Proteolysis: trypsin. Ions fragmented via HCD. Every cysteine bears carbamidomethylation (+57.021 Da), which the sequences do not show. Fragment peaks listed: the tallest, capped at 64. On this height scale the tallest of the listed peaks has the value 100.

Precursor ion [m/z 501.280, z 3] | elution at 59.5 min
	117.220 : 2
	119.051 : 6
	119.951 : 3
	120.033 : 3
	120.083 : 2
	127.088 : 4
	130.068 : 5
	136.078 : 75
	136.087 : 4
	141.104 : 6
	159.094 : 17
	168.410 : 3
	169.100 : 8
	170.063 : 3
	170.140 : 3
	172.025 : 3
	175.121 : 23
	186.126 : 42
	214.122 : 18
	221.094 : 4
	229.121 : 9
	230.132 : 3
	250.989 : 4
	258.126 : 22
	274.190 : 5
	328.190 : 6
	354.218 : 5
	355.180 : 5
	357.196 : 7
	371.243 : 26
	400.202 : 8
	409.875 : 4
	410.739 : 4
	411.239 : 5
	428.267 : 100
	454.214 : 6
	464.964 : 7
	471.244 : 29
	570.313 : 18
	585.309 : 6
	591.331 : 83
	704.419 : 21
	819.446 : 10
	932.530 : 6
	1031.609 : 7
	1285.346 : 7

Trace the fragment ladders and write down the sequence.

Taking the precursor at m/z 501.280 with its charge of 3+, we get a neutral mass of 1500.818 Da.

y-ion ladder, read starting at the C-terminus, from H2O plus a proton (19.018):
y1 175.121: +156.103 = R
y2 274.190: +99.069 = V
y3 371.243: +97.053 = P
y4 428.267: +57.024 = G
y5 591.331: +163.064 = Y
y6 704.419: +113.088 = L/I
y7 819.446: +115.027 = D
y8 932.530: +113.084 = L/I
y9 1031.609: +99.079 = V
Going from the last y ion to the whole peptide (MH+): 470.22 = a gap, left open

b series, N-terminal residue first, counted from a proton (1.007):
b2 214.122: +213.115 = a mass that would fit G + R, or N + V
b3 400.202: +186.080 = W
b4 471.244: +71.042 = A
b5 570.313: +99.069 = V

Combined: [213.115 Da]WAVLDLYGPVR. These steps give only the mass of each gap. Any L could be I.

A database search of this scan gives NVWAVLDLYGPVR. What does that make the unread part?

213.115: NV, 213.111 by calculation
The whole peptide comes to 1500.809 Da, against 1500.818 measured.

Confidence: secure, 99%
Fragment assignments:
* 136.078 = immonium Y
* 159.094 = immonium W
* 175.121 = y1
* 186.126 = y3^2+
* 214.122 = b2
* 221.094 = internal YG
* 229.121 = internal LD
* 230.132 = internal WA-28
* 258.126 = internal WA
* 274.190 = y2
* 328.190 = internal VLD
* 354.218 = y3-17
* 357.196 = internal VWA
* 371.243 = y3
* 400.202 = b3
* 411.239 = y4-17
* 428.267 = y4
* 454.214 = b4-17
* 471.244 = b4
* 570.313 = b5
* 591.331 = y5
* 704.419 = y6
* 819.446 = y7
* 932.530 = y8
* 1031.609 = y9